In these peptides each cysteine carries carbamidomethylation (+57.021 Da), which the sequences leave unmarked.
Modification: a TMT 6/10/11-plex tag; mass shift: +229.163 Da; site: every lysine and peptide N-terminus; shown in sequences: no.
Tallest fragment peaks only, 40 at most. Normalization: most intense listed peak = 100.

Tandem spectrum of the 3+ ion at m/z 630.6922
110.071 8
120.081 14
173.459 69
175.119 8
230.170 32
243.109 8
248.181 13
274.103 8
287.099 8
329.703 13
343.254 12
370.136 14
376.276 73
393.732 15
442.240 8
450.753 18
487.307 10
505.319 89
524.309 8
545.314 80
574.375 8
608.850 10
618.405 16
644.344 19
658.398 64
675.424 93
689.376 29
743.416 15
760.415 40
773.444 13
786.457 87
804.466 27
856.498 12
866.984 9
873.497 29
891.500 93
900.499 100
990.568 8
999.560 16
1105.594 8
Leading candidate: LSDLQNVSEGLEK - high, 99%
Elemental formula: C76[13C]8H142N18[15N]2O28
Monoisotopic mass: 1889.0512 Da
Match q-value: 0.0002
Organism: Homo sapiens
Order not shown by the fragments: S2-D3
Marked peaks:
230.170	cleaved tag
243.109	internal-QN
274.103	internal-SEG
329.703	y4-NH3²⁺
343.254	b1
376.276	y1
393.732	y5-H2O²⁺
487.307	y2-H2O
505.319	y2
545.314	b3
618.405	y3
658.398	b4
675.424	y4
786.457	b5
804.466	y5
873.497	y6-H2O
891.500	y6
900.499	b6
990.568	y7
999.560	b7

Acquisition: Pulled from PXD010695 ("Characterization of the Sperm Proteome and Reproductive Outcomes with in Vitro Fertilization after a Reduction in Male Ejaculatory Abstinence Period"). The material is from Homo sapiens. Sample details: material: sperm from semen; clinical group: normal. Cleaved with trypsin. Instrument: Orbitrap Fusion, HCD.